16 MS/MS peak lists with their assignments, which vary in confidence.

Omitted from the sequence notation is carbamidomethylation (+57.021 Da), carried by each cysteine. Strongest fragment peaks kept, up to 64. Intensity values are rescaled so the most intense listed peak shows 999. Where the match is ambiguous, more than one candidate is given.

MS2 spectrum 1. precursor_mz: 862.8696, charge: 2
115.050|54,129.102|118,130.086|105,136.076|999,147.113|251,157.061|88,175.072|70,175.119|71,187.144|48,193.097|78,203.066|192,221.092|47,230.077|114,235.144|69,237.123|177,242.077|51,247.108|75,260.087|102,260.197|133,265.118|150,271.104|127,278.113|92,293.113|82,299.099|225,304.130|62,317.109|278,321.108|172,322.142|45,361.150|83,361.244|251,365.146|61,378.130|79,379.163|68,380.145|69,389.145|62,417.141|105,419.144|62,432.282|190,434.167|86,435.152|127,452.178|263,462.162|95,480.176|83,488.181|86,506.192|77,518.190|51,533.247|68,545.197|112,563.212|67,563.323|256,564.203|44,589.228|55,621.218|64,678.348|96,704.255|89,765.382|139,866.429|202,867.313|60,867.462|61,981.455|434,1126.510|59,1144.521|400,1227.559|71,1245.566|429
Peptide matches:
#1 SDGGYTYDTSDMATIK - almost certain
Error: -0.0 ppm
Explained intensity: 78%
Cleavages seen: 14 of 15
Neutral mass: 1723.725 Da
Assigned peaks: 115.050 [int(GG)], 129.102 [y_1-H2O], 130.086 [y_1-NH3], 136.076 [immonium Y], 147.113 [y_1], 175.072 [a_2], 193.097 [int(GY-CO)], 203.066 [b_2], 221.092 [int(GY)], 230.077 [int(DGG)], 237.123 [int(YT-CO)], 242.077 [b_3-H2O], 247.108 [int(YT-H2O)], 260.087 [b_3], 260.197 [y_2], 265.118 [int(YT)], 278.113 [int(GGY)], 299.099 [b_4-H2O], 304.130 [int(MAT)], 317.109 [b_4], 322.142 [int(GYT)], 361.244 [y_3], 379.163 [int(GGYT)], 380.145 [int(TYD)], 419.144 [int(DTSD)], 432.282 [y_4], 435.152 [int(TSDM)], 452.178 [a_5], 462.162 [b_5-H2O], 480.176 [b_5], 563.212 [b_6-H2O], 563.323 [y_5], 678.348 [y_6], 765.382 [y_7], 866.429 [y_8], 981.455 [y_9], 1126.510 [y_10-H2O], 1144.521 [y_10], 1227.559 [y_11-H2O], 1245.566 [y_11]

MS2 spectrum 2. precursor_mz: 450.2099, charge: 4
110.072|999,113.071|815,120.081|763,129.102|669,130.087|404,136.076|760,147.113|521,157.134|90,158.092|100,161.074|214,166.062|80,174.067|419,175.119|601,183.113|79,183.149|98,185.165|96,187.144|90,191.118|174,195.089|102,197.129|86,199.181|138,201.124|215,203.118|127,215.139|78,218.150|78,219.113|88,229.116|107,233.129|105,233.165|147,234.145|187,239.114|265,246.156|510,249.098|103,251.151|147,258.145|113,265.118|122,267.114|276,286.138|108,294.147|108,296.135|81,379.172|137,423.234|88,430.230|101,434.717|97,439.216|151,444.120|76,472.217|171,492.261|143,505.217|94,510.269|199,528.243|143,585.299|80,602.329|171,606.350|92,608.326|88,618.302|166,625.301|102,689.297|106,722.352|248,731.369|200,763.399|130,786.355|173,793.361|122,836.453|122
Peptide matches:
#1 ARDELLMHDPESNDR - about even
Neutral mass: 1796.810 Da
Assigned peaks: 110.072 [immonium H], 158.092 [y_1-NH3], 175.119 [y_1], 472.217 [b_4], 585.299 [b_5], 689.297 [b_12-NH3²⁺]

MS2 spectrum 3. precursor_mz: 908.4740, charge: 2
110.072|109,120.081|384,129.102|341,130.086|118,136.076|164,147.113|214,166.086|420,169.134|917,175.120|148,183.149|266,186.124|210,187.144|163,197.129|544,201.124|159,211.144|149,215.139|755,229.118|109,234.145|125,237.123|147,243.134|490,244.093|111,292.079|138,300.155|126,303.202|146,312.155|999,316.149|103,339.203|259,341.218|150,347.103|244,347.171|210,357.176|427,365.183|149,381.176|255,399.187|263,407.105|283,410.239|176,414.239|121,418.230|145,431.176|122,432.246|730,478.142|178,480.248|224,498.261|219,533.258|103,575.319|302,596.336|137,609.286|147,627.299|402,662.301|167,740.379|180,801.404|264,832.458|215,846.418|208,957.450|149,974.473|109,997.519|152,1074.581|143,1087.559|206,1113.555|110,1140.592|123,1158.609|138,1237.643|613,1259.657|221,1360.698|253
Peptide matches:
#1 LENVTTALQAIEDDGVK - almost certain
Error: +4.0 ppm
Explained intensity: 27%
Cleavages seen: 13 of 16
Neutral mass: 1814.933 Da
Assigned peaks: 129.102 [y_1-H2O], 130.086 [y_1-NH3], 147.113 [y_1], 215.139 [a_2], 243.134 [b_2], 303.202 [y_3], 357.176 [b_3], 418.230 [y_4], 533.258 [y_5], 662.301 [y_6], 846.418 [y_8], 957.450 [y_9-NH3], 974.473 [y_9], 1087.559 [y_10], 1140.592 [y_11-H2O], 1158.609 [y_11], 1259.657 [y_12], 1360.698 [y_13]

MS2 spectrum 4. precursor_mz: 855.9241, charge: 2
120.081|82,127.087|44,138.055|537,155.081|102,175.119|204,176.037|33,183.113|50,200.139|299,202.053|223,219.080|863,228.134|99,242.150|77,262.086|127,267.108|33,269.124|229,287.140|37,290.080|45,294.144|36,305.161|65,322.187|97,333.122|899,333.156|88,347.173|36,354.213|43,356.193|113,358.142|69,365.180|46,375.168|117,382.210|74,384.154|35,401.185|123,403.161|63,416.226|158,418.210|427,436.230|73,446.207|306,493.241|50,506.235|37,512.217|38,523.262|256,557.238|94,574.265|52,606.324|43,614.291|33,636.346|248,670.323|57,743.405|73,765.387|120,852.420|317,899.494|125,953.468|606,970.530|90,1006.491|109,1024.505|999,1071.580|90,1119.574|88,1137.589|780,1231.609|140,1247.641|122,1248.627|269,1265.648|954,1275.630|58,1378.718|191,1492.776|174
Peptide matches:
#1 AM(ox)NIQLATSEISNFR - almost certain
Error: -4.1 ppm
Explained intensity: 79%
Cleavages seen: 13 of 14
Neutral mass: 1709.834 Da
Assigned peaks: 120.081 [immonium F], 155.081 [b_2-CH4SO], 175.119 [y_1], 200.139 [int(NI-CO)], 219.080 [b_2], 228.134 [int(NI)], 242.150 [int(IQ)], 262.086 [int(M(ox)N)], 269.124 [b_3-CH4SO], 305.161 [y_2-NH3], 322.187 [y_2], 333.122 [b_3], 356.193 [int(NIQ)], 375.168 [int(M(ox)NI)], 382.210 [b_4-CH4SO], 418.210 [a_4], 436.230 [y_3], 446.207 [b_4], 506.235 [y_4-NH3], 523.262 [y_4], 557.238 [b_5-NH3], 574.265 [b_5], 636.346 [y_5], 670.323 [b_6-NH3], 765.387 [y_6], 852.420 [y_7], 953.468 [y_8], 1006.491 [y_9-H2O], 1024.505 [y_9], 1119.574 [y_10-H2O], 1137.589 [y_10], 1247.641 [y_11-H2O], 1248.627 [y_11-NH3], 1265.648 [y_11], 1275.630 [b_12], 1492.776 [y_13]

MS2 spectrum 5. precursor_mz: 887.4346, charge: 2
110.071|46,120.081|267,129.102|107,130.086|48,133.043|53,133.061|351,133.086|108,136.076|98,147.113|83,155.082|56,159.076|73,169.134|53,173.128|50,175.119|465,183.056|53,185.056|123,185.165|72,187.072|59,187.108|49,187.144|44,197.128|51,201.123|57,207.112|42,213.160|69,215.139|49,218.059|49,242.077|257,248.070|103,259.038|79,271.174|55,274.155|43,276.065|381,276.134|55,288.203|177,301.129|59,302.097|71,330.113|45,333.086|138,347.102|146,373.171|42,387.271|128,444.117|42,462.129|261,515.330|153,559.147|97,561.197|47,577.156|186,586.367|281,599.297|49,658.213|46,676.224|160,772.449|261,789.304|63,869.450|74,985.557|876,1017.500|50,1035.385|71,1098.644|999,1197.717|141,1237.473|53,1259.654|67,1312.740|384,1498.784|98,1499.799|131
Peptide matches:
#1 DCGEDVLVNWAQVLR - almost certain
Error: +1.7 ppm
Explained intensity: 68%
Cleavages seen: 12 of 14
Neutral mass: 1772.855 Da
Assigned peaks: 133.043 [immonium C(cam)], 159.076 [int(GE-CO)], 175.119 [y_1], 185.165 [int(VL-CO)], 187.072 [int(GE)], 213.160 [int(VL)], 218.059 [int(CG)], 248.070 [a_2], 271.174 [y_2-NH3], 276.065 [b_2], 288.203 [y_2], 301.129 [int(NW)], 302.097 [int(GED)], 333.086 [b_3], 347.102 [int(CGE)], 387.271 [y_3], 444.117 [b_4-H2O], 462.129 [b_4], 515.330 [y_4], 559.147 [b_5-H2O], 577.156 [b_5], 586.367 [y_5], 658.213 [b_6-H2O], 676.224 [b_6], 772.449 [y_6], 789.304 [b_7], 985.557 [y_8], 1098.644 [y_9], 1197.717 [y_10], 1312.740 [y_11]

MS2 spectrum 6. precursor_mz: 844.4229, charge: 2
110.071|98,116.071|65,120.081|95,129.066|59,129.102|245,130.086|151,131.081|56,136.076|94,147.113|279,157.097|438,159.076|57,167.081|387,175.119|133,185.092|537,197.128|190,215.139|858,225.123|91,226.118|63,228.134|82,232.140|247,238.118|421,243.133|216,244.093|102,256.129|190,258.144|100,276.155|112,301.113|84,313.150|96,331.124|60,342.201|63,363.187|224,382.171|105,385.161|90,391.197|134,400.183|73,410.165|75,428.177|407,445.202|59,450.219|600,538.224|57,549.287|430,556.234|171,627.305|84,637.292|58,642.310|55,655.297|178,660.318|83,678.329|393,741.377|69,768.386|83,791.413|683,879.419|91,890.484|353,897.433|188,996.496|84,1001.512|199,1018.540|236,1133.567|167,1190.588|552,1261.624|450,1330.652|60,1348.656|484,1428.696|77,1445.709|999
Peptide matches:
#1 ELPSAGDQVLEVSSEK - almost certain
Error: +0.0 ppm
Explained intensity: 85%
Cleavages seen: 14 of 15
Neutral mass: 1686.831 Da
Assigned peaks: 129.066 [int(AG)], 129.102 [y_1-H2O], 130.086 [y_1-NH3], 131.081 [int(SA-CO)], 147.113 [y_1], 157.097 [int(PS-CO)], 159.076 [int(SA)], 167.081 [int(PS-H2O)], 185.092 [int(PS)], 215.139 [a_2], 225.123 [b_2-H2O], 228.134 [int(QV)], 238.118 [int(PSA-H2O)], 243.133 [b_2], 244.093 [int(DQ)], 256.129 [int(PSA)], 258.144 [y_2-H2O], 276.155 [y_2], 301.113 [int(GDQ)], 313.150 [int(PSAG)], 331.124 [int(SAGD)], 342.201 [int(VLE)], 363.187 [y_3], 400.183 [int(GDQV)], 428.177 [int(PSAGD)], 450.219 [y_4], 549.287 [y_5], 556.234 [int(PSAGDQ)], 660.318 [y_6-H2O], 678.329 [y_6], 791.413 [y_7], 879.419 [b_9-H2O], 890.484 [y_8], 897.433 [b_9], 1001.512 [y_9-NH3], 1018.540 [y_9], 1133.567 [y_10], 1190.588 [y_11], 1261.624 [y_12], 1330.652 [y_13-H2O], 1348.656 [y_13], 1428.696 [y_14-NH3], 1445.709 [y_14]

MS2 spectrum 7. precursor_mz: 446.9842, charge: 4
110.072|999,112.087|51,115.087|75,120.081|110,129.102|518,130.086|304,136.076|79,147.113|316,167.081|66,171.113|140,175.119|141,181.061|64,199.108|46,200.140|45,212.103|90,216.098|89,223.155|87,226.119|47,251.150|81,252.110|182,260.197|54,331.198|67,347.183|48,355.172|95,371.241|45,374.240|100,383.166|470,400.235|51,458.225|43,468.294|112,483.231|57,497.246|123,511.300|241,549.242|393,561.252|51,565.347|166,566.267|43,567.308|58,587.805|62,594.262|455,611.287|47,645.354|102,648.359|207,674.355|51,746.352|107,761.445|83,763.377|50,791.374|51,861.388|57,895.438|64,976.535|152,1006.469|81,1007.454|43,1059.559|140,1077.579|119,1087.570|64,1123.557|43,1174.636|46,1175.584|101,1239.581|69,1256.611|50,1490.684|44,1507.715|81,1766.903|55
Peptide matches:
#1 QDRPNPTSQLHHNLK - almost certain
Error: -0.0 ppm
Explained intensity: 67%
Cleavages seen: 10 of 14
Neutral mass: 1783.908 Da
Assigned peaks: 110.072 [immonium H], 112.087 [immonium R-NH3], 129.102 [y_1-H2O], 130.086 [y_1-NH3], 147.113 [y_1], 171.113 [int(PT-CO)], 199.108 [int(PT)], 212.103 [int(PN)], 216.098 [a_2], 223.155 [int(LH-CO)], 251.150 [int(LH)], 252.110 [int(HN)], 260.197 [y_2], 374.240 [y_3], 383.166 [b_3-NH3], 483.231 [int(DRPN)], 497.246 [b_4], 511.300 [y_4], 594.262 [b_5-NH3], 611.287 [b_5], 648.359 [y_5], 761.445 [y_6], 791.374 [b_7-H2O], 976.535 [y_8], 1006.469 [b_9-H2O], 1007.454 [b_9-NH3], 1059.559 [y_9-H2O], 1077.579 [y_9], 1174.636 [y_10], 1256.611 [b_11-H2O], 1507.715 [b_13-H2O]

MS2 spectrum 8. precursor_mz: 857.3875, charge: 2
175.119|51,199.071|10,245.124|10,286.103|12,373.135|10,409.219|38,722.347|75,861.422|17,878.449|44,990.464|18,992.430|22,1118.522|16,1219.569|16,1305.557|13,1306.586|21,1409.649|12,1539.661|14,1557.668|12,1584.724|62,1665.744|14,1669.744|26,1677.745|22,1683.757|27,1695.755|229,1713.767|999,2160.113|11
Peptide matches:
#1 ESSSSTQERPSEFSR - highly likely
Error: +0.2 ppm
Explained intensity: 79%
Cleavages seen: 5 of 14
Neutral mass: 1712.760 Da
Assigned peaks: 175.119 [y_1], 199.071 [b_2-H2O], 245.124 [y_2-NH3], 286.103 [b_3-H2O], 373.135 [b_4-H2O], 409.219 [y_3], 722.347 [y_6], 861.422 [y_7-NH3], 878.449 [y_7], 990.464 [y_8-NH3], 992.430 [b_9], 1118.522 [y_9-NH3], 1219.569 [y_10-NH3], 1305.557 [b_12], 1539.661 [b_14], 1584.724 [y_14], 1713.767 [precursor]

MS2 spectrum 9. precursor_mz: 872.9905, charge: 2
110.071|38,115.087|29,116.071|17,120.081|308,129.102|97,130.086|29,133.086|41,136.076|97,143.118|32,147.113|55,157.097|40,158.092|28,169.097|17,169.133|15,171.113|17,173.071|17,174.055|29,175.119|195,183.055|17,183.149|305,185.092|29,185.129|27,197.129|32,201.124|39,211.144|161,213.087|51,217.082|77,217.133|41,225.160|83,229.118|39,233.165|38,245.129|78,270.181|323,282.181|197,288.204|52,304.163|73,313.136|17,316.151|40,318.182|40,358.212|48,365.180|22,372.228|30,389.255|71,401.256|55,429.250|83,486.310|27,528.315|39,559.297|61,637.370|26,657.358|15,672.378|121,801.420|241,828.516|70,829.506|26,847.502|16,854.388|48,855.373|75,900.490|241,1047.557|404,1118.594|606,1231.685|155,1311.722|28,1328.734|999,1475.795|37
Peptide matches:
#1 VGIFPIAFVELNQAAR - almost certain
Error: -0.4 ppm
Explained intensity: 78%
Cleavages seen: 11 of 15
Neutral mass: 1743.966 Da
Assigned peaks: 120.081 [immonium F], 129.102 [a_2], 143.118 [int(GI-CO)], 157.097 [b_2], 158.092 [y_1-NH3], 171.113 [int(GI)], 175.119 [y_1], 183.149 [int(PI-CO)], 185.129 [int(IA)], 201.124 [int(VE-CO)], 211.144 [int(PI)], 217.133 [int(FP-CO)], 229.118 [int(VE)], 245.129 [int(FP)], 270.181 [b_3], 282.181 [int(PIA)], 318.182 [int(GIF)], 358.212 [int(IFP)], 429.250 [int(FPIA)], 528.315 [int(PIAFV)], 559.297 [y_5], 657.358 [int(PIAFVE)], 672.378 [y_6], 801.420 [y_7], 900.490 [y_8], 1047.557 [y_9], 1118.594 [y_10], 1231.685 [y_11], 1328.734 [y_12], 1475.795 [y_13]

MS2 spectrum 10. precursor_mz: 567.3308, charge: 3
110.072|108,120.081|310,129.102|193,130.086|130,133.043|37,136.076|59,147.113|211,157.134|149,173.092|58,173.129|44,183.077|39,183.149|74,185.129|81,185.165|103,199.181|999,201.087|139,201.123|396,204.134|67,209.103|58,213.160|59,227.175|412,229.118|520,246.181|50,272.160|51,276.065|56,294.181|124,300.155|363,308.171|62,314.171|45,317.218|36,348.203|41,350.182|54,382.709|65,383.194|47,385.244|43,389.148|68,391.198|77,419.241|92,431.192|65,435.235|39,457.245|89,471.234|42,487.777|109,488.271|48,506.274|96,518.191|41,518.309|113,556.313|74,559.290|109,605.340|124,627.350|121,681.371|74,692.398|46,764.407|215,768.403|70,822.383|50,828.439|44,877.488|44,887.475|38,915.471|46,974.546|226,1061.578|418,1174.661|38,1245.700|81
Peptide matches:
#1 IIVEAISPIHAVYFK - almost certain
Error: -0.2 ppm
Explained intensity: 83%
Cleavages seen: 12 of 14
Neutral mass: 1698.971 Da
Assigned peaks: 110.072 [immonium H], 120.081 [immonium F], 129.102 [y_1-H2O], 130.086 [y_1-NH3], 136.076 [immonium Y], 147.113 [y_1], 157.134 [int(AI-CO)], 173.092 [int(EA-CO)], 173.129 [int(IS-CO)], 183.077 [int(EA-H2O)], 185.129 [int(AI)], 185.165 [int(IV-CO)], 199.181 [a_2], 201.087 [int(EA)], 201.123 [int(IS)], 209.103 [int(HA)], 213.160 [int(IV)], 227.175 [b_2], 229.118 [int(VE)], 272.160 [int(AIS)], 294.181 [y_2], 300.155 [int(VEA)], 308.171 [int(HAV)], 314.171 [int(EAI)], 348.203 [int(PIH)], 382.709 [y_6²⁺], 419.241 [int(PIHA)], 435.235 [int(SPIH)], 457.245 [y_3], 471.234 [int(HAVY)], 487.777 [y_8²⁺], 518.309 [int(PIHAV)], 556.313 [y_4], 627.350 [y_5], 681.371 [int(PIHAVY)], 764.407 [y_6], 877.488 [y_7], 974.546 [y_8], 1061.578 [y_9], 1174.661 [y_10], 1245.700 [y_11]

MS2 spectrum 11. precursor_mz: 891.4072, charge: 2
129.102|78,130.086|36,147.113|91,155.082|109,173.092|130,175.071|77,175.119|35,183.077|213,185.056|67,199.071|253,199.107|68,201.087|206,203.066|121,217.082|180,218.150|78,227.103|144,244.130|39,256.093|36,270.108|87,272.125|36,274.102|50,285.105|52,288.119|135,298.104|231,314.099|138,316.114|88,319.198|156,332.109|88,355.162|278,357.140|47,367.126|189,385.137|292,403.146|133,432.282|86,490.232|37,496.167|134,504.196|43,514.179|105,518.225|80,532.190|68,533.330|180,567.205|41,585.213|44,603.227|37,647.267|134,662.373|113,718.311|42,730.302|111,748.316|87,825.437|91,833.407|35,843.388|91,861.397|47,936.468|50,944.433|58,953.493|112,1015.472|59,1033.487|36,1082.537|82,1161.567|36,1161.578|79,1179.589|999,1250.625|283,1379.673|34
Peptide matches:
#1 EADSEAPEQYETLTAK - almost certain
Error: -0.3 ppm
Explained intensity: 82%
Cleavages seen: 14 of 15
Neutral mass: 1780.800 Da
Assigned peaks: 129.102 [y_1-H2O], 130.086 [y_1-NH3], 147.113 [y_1], 173.092 [a_2], 175.071 [int(DS-CO)], 183.077 [b_2-H2O], 185.056 [int(DS-H2O)], 199.071 [int(SE-H2O)], 199.107 [int(PE-CO)], 201.087 [b_2], 203.066 [int(DS)], 217.082 [int(SE)], 218.150 [y_2], 227.103 [int(PE)], 256.093 [int(ADS-H2O)], 274.102 [int(ADS)], 288.119 [a_3], 298.104 [b_3-H2O], 314.099 [int(DSE-H2O)], 316.114 [b_3], 319.198 [y_3], 332.109 [int(DSE)], 355.162 [int(PEQ)], 385.137 [b_4-H2O], 403.146 [b_4], 432.282 [y_4], 504.196 [a_5], 514.179 [b_5-H2O], 518.225 [int(PEQY)], 532.190 [b_5], 533.330 [y_5], 585.213 [b_6-H2O], 603.227 [b_6], 647.267 [int(PEQYE)], 662.373 [y_6], 748.316 [int(PEQYET)], 825.437 [y_7], 936.468 [y_8-NH3], 953.493 [y_8], 1082.537 [y_9], 1161.578 [y_10-H2O], 1179.589 [y_10], 1250.625 [y_11], 1379.673 [y_12]

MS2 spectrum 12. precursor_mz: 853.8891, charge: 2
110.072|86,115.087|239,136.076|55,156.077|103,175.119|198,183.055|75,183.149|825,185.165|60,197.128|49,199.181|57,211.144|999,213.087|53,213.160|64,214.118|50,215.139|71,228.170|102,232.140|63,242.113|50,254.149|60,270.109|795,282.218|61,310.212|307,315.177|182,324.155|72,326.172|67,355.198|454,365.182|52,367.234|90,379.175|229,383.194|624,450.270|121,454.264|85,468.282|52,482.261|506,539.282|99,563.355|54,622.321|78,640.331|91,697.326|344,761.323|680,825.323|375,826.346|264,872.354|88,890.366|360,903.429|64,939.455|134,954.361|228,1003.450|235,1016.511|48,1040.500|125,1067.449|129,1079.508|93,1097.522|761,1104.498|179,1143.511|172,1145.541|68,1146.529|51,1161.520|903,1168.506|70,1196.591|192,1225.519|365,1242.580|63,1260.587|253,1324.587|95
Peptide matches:
#1 GDPLVGTIEPSM(ox)DM(ox)GR - almost certain
Error: -0.9 ppm
Explained intensity: 58%
Cleavages seen: 10 of 15
Neutral mass: 1705.764 Da
Assigned peaks: 175.119 [y_1], 232.140 [y_2], 242.113 [a_3], 270.109 [b_3], 310.212 [int(PLV)], 315.177 [y_3-CH4SO], 326.172 [int(DPL)], 355.198 [a_4], 365.182 [b_4-H2O], 367.234 [int(PLVG)], 379.175 [y_3], 383.194 [b_4], 454.264 [a_5], 468.282 [int(PLVGT)], 482.261 [b_5], 539.282 [b_6], 622.321 [b_7-H2O], 640.331 [b_7], 761.323 [y_7-CH4SO], 825.323 [y_7], 890.366 [y_8-CH4SO], 954.361 [y_8], 1003.450 [y_9-CH4SO], 1067.449 [y_9], 1104.498 [y_10-CH4SO], 1161.520 [y_11-CH4SO], 1168.506 [y_10], 1225.519 [y_11], 1260.587 [y_12-CH4SO], 1324.587 [y_12]

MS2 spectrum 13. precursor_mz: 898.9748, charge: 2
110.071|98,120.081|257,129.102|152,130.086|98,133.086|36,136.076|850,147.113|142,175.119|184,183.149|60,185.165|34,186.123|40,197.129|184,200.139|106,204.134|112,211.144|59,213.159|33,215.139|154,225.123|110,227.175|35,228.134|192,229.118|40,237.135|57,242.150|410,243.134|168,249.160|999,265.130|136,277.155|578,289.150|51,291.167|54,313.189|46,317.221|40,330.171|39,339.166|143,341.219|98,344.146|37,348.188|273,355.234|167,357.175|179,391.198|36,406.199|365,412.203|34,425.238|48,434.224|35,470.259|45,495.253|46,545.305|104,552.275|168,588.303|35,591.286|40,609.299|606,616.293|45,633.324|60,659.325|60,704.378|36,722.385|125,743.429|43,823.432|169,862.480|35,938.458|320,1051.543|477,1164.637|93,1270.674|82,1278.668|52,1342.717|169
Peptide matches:
#1 YIELNILDTIGGFGSGK - almost certain
Error: -0.3 ppm
Explained intensity: 78%
Cleavages seen: 15 of 16
Neutral mass: 1795.935 Da
Assigned peaks: 120.081 [immonium F], 129.102 [y_1-H2O], 130.086 [y_1-NH3], 136.076 [immonium Y], 147.113 [y_1], 186.123 [y_2-H2O], 197.129 [int(TI-H2O)], 200.139 [int(LN-CO)], 204.134 [y_2], 215.139 [int(TI)], 225.123 [int(IE-H2O)], 227.175 [int(IL)], 228.134 [int(LN)], 229.118 [int(LD)], 243.134 [int(IE)], 249.160 [a_2], 277.155 [b_2], 291.167 [y_3], 339.166 [int(ELN-H2O)], 341.219 [int(LNI)], 348.188 [y_4], 357.175 [int(ELN)], 406.199 [b_3], 470.259 [int(IELN)], 495.253 [y_5], 552.275 [y_6], 591.286 [y_7-H2O], 609.299 [y_7], 616.293 [b_5-NH3], 633.324 [b_5], 704.378 [y_8-H2O], 722.385 [y_8], 823.432 [y_9], 938.458 [y_10], 1051.543 [y_11], 1164.637 [y_12], 1278.668 [y_13]

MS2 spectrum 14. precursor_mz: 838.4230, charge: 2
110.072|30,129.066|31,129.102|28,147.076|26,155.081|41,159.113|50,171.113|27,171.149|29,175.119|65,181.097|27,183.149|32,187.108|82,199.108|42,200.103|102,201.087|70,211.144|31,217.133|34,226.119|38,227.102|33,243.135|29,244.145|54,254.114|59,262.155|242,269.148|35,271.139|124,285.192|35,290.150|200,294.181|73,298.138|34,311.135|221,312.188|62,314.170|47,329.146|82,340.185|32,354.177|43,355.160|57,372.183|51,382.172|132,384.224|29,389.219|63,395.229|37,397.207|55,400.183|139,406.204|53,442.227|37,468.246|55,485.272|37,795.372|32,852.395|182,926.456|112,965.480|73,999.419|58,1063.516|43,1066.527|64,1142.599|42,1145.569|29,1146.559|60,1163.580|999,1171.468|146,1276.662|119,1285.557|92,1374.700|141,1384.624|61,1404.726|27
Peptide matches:
#1 EAAGALPTLGSNQQYR - almost certain
Error: -0.7 ppm
Explained intensity: 53%
Cleavages seen: 10 of 15
Neutral mass: 1674.831 Da
Assigned peaks: 129.066 [int(AG)], 171.113 [int(LG)], 175.119 [y_1], 181.097 [int(PT-H2O)], 183.149 [int(LP-CO)], 199.108 [int(PT)], 200.103 [int(AAG)], 201.087 [b_2], 211.144 [int(LP)], 254.114 [b_3-H2O], 271.139 [int(AAGA)], 311.135 [b_4-H2O], 329.146 [b_4], 382.172 [b_5-H2O], 400.183 [b_5], 795.372 [y_6], 852.395 [y_7], 965.480 [y_8], 1066.527 [y_9], 1145.569 [y_10-H2O], 1146.559 [y_10-NH3], 1163.580 [y_10], 1276.662 [y_11], 1404.726 [y_13]

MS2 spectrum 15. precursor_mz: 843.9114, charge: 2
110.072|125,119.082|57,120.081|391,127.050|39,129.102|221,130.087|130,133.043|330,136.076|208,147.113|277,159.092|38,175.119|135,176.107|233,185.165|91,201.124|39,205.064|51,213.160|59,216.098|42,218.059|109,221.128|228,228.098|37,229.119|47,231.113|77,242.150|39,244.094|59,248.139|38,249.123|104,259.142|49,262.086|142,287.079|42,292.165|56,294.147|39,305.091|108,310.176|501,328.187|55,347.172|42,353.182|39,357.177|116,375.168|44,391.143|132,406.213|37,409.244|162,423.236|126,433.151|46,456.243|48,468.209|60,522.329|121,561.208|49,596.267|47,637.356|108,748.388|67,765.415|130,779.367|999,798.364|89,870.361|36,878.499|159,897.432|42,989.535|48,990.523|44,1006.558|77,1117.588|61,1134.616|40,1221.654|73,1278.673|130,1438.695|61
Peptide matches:
#1 FTCGSQQLQDLVYK - almost certain
Error: -0.0 ppm
Explained intensity: 66%
Cleavages seen: 12 of 13
Neutral mass: 1685.808 Da
Assigned peaks: 120.081 [immonium F], 129.102 [y_1-H2O], 130.087 [y_1-NH3], 133.043 [immonium C(cam)], 136.076 [immonium Y], 147.113 [y_1], 185.165 [int(LV-CO)], 201.124 [int(DL-CO)], 213.160 [int(LV)], 216.098 [int(SQ)], 218.059 [int(CG)], 221.128 [a_2], 229.119 [int(DL)], 231.113 [b_2-H2O], 242.150 [int(QL)], 244.094 [int(QD)], 249.123 [b_2], 262.086 [int(TC)], 287.079 [int(CGS-H2O)], 292.165 [y_2-H2O], 305.091 [int(CGS)], 310.176 [y_2], 328.187 [int(DLV)], 357.177 [int(LQD)], 391.143 [b_3-H2O], 409.244 [y_3], 433.151 [int(CGSQ)], 456.243 [int(QDLV)], 522.329 [y_4], 637.356 [y_5], 748.388 [y_6-NH3], 765.415 [y_6], 878.499 [y_7], 989.535 [y_8-NH3], 1006.558 [y_8], 1117.588 [y_9-NH3], 1134.616 [y_9], 1221.654 [y_10], 1278.673 [y_11], 1438.695 [y_12]

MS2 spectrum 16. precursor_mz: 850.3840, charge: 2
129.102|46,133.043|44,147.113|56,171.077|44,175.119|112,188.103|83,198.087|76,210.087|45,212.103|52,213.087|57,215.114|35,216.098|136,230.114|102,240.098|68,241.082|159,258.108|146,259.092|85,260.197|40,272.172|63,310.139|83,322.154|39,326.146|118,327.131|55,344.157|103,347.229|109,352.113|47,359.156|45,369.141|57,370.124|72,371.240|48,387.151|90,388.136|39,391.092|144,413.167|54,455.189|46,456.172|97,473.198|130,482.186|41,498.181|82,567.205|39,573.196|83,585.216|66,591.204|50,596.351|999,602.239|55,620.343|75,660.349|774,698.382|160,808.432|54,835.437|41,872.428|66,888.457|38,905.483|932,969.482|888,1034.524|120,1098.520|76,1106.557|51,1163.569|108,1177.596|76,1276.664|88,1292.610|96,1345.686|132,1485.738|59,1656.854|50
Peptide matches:
#1 NTQEEEPPDPQLM(ox)R - almost certain
Error: +0.9 ppm
Explained intensity: 70%
Cleavages seen: 9 of 13
Neutral mass: 1698.753 Da
Assigned peaks: 175.119 [y_1], 188.103 [a_2], 198.087 [b_2-H2O], 216.098 [b_2], 310.139 [int(PPD)], 322.154 [y_2], 326.146 [b_3-H2O], 327.131 [b_3-NH3], 344.157 [b_3], 359.156 [int(TQE)], 369.141 [int(QEE-H2O)], 370.124 [int(EEE-H2O)], 371.240 [y_3-CH4SO], 387.151 [int(QEE)], 388.136 [int(EEE)], 455.189 [b_4-H2O], 456.172 [b_4-NH3], 473.198 [b_4], 585.216 [b_5-NH3], 596.351 [y_5-CH4SO], 602.239 [b_5], 660.349 [y_5], 808.432 [y_7-CH4SO], 872.428 [y_7], 905.483 [y_8-CH4SO], 969.482 [y_8], 1034.524 [y_9-CH4SO], 1098.520 [y_9], 1163.569 [y_10-CH4SO], 1292.610 [y_11-CH4SO]

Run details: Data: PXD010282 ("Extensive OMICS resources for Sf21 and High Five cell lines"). The study covers Spodoptera frugiperda and Trichoplusia ni. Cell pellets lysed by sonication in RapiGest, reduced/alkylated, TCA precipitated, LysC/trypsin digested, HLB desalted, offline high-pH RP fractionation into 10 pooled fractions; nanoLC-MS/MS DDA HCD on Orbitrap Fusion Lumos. Enzyme: trypsin. Note that fragments of known charge are reported as if singly charged.